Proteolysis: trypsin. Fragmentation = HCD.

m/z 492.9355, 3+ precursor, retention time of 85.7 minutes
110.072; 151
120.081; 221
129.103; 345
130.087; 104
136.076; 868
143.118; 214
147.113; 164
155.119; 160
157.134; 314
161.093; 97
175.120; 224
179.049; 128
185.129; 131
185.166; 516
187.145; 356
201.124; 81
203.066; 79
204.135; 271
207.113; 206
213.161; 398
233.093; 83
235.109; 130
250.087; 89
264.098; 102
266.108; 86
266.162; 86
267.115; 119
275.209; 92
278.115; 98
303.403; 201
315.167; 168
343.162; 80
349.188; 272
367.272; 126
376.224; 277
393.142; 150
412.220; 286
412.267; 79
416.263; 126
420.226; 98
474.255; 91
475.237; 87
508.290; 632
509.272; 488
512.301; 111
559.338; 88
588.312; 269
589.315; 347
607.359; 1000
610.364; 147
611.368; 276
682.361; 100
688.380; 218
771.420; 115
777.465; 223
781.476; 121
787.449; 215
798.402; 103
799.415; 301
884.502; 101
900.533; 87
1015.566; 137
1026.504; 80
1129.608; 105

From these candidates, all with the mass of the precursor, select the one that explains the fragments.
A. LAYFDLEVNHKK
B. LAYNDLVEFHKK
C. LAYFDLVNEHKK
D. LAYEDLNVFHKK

Pick B, LAYNDLVEFHKK. Matched fragment ions of the b and y series: 6 for A, 12 for B, 6 for C and 7 for D.

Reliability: near certain
Assignments: immonium H = 110.072 | immonium F = 120.081 | y1-H2O = 129.103 | y1-NH3 = 130.087 | immonium Y = 136.076 | y1 = 147.113 | a2 = 157.134 | b2 = 185.129 | y2 = 275.209 | int NDL = 343.162 | int YND = 393.142 | y3 = 412.267 | y8 2+ = 508.290 | y4 = 559.338 | y11 2+ = 682.361 | y5 = 688.380 | y6 = 787.449 | y7 = 900.533 | y8 = 1015.566 | y9 = 1129.608